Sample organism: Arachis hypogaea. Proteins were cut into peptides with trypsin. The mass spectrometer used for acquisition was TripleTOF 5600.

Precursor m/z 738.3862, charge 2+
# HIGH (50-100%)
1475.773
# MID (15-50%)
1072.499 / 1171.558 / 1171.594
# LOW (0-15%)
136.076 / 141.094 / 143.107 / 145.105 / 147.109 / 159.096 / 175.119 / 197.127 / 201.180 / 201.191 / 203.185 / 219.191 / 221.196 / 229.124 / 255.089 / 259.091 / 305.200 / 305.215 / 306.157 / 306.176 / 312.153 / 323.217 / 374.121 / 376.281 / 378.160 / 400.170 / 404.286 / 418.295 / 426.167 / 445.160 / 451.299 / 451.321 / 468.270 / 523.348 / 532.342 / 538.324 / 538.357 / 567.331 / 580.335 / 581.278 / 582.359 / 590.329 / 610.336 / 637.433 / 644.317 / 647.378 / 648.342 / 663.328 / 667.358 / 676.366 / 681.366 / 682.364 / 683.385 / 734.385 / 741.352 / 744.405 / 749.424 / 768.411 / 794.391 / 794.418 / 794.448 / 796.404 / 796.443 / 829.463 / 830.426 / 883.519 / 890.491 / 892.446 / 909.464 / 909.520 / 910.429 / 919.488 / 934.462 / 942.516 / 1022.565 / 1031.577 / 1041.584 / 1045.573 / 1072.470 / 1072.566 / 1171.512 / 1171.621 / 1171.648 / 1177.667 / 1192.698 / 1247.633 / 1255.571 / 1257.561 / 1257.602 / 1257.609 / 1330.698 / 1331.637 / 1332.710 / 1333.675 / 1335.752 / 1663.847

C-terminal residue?
Residue: arginine (R).

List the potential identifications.
1. [+304.2054]-VYDFIVEMR, almost certain, 99%

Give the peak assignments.
1475.773 is precursor, 1072.499 is y8, 306.157 is y2, 942.516 is b5, 682.364 is b3, 794.418 is y6, 175.119 is y1, 136.076 is imm. Y, 376.281 is a1, 567.331 is b2, 1041.584 is b6

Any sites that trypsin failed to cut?
None.

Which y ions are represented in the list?
y1, y2, y6 and y8.

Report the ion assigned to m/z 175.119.
The annotation at m/z 175.119 is y1, which stands for the last residue (R), charge 1+.

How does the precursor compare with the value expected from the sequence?
Theoretical m/z 738.3971; mass error -14.8 ppm.